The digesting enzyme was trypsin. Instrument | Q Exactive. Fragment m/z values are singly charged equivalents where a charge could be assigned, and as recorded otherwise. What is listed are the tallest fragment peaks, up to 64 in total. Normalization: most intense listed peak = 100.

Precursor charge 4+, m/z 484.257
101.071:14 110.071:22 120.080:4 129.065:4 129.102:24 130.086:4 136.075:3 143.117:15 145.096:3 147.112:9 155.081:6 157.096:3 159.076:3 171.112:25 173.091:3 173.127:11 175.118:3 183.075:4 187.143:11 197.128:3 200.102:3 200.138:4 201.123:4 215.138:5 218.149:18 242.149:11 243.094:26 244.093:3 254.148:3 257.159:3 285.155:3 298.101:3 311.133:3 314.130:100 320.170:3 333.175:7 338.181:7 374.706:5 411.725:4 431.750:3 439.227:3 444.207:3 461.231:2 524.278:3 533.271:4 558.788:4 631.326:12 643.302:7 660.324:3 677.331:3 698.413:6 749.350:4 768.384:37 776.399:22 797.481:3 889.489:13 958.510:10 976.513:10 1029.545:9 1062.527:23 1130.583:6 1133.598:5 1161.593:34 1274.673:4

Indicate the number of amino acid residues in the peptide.
A total of 19 residues.

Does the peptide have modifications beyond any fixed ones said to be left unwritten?
No, none.

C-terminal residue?
Lysine, K.

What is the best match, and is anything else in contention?
VGGAKPEHISANLQAQDAK
Confidence: 0.99
Other contenders: none

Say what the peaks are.
101.071 (imm(Q)); 110.071 (imm(H)); 129.102 (a_2); 130.086 (y_1-NH3); 147.112 (y_1); 157.096 (b_2); 200.138 (y_2-H2O); 201.123 (y_2-NH3); 218.149 (y_2); 257.159 (a_4); 285.155 (b_4); 320.170 (b_7^2+); 333.175 (y_3); 338.181 (int(HIS)); 444.207 (y_4-NH3); 461.231 (y_4); 524.278 (b_11^2+); 643.302 (y_6-NH3); 660.324 (y_6); 776.399 (b_8); 889.489 (b_9); 958.510 (b_10-H2O); 976.513 (b_10); 1029.545 (b_11-H2O); 1133.598 (a_12); 1161.593 (b_12); 1274.673 (b_13)

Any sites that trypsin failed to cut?
Zero.

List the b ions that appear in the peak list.
b2, b4, b7, b8, b9, b10, b11, b12 and b13.

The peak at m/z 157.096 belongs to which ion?
Assignment for m/z 157.096: b_2, i.e. the first 2 residues (VG), charge 1+.